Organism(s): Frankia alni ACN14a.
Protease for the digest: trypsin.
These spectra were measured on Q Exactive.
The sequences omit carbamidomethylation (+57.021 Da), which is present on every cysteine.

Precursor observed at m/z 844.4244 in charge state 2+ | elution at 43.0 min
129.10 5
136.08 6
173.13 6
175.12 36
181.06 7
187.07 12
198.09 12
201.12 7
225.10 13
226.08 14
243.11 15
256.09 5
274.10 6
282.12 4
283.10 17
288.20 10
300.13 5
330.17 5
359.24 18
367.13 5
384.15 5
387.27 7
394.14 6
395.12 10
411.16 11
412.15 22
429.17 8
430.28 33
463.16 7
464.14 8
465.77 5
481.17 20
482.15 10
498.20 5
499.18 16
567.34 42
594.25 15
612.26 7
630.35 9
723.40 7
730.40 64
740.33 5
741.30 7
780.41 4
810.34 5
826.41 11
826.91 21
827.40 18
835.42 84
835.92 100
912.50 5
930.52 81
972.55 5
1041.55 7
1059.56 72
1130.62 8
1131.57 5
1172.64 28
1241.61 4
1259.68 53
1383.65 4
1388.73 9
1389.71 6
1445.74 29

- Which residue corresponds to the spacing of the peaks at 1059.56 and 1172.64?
  Between the peaks lies a gap of 113.08, matching leucine or isoleucine (L/I), for which the residue mass is 113.08.

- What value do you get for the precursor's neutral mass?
  From (m/z − 1.00728) × 2 we get 1686.834 Da.

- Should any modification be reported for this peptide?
  No, none to report.

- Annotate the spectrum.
  136.08: imm(Y) | 173.13: SL-CO internal | 175.12: y1 | 187.07: GE internal | 201.12: SL internal | 225.10: b2-H2O | 226.08: b2-NH3 | 243.11: b2 | 256.09: GES-H2O internal | 274.10: GES internal | 282.12: b3-H2O | 283.10: b3-NH3 | 288.20: y2 | 300.13: b3 | 330.17: ESL internal | 359.24: y3 | 411.16: b4-H2O | 412.15: b4-NH3 | 429.17: b4 | 430.28: y4 | 465.77: y8^2 | 498.20: b5-H2O | 499.18: b5-NH3 | 567.34: y5 | 612.26: b6-NH3 | 630.35: y11^2 | 730.40: y6 | 740.33: b7-H2O | 741.30: b7-NH3 | 835.42: precursor-H2O^2 | 835.92: precursor-NH3^2 | 912.50: y8-H2O | 930.52: y8 | 1041.55: y9-H2O | 1059.56: y9 | 1172.64: y10 | 1259.68: y11 | 1388.73: y12 | 1445.74: y13

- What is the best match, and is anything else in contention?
  QNGESLESIYHAAIR (secure, 99%)

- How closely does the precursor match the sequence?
  The calculated value is m/z 844.4236, and the resulting error is +1.0 ppm.

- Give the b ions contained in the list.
  b2, b3 and b4.